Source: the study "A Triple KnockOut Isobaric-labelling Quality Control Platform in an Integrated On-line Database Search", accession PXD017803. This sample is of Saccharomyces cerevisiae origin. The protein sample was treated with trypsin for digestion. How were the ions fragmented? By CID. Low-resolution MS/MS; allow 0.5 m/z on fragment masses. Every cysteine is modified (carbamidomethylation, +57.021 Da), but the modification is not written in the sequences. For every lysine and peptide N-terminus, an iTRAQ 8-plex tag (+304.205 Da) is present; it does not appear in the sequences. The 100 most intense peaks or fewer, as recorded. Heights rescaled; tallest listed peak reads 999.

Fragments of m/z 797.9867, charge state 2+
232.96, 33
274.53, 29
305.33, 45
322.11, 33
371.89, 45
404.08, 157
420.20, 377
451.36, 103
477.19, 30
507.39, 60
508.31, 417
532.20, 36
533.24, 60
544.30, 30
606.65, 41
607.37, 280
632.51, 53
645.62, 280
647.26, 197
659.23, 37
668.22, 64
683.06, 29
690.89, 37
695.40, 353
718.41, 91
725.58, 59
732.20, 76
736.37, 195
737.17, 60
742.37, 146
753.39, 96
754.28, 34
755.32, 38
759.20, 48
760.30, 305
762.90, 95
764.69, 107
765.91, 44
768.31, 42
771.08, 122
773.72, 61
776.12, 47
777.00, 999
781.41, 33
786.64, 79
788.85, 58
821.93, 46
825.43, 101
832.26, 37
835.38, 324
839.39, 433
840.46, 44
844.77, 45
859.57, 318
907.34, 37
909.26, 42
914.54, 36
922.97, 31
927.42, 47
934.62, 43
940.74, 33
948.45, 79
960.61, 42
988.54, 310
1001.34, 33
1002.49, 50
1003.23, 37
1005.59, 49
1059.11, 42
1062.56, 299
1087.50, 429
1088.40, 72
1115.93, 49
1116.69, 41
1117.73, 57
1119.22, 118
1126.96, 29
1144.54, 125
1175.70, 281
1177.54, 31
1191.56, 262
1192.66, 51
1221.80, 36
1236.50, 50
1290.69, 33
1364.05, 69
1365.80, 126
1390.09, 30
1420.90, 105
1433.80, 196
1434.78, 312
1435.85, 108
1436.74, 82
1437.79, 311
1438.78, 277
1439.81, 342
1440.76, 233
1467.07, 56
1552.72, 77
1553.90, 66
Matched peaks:
451.36 → y1
508.31 → y2
607.37 → y3
736.37 → y4
835.38 → y5
948.45 → y6
1062.56 → y7
1175.70 → y8
420.20 → b1
533.24 → b2
647.26 → b3
760.30 → b4
859.57 → b5
988.54 → b6
1087.50 → b7
1144.54 → b8
718.41 → y4-H2O
742.37 → b4-H2O
1088.40 → b7 M+1
Best hit: DINIVEVGK (0.99)
Modifications: only the fixed ones; Matched intensity: 36%; Protein's organism: Saccharomyces cerevisiae; Measured neutral mass: 1593.959 Da; Residues whose order the peaks leave open: none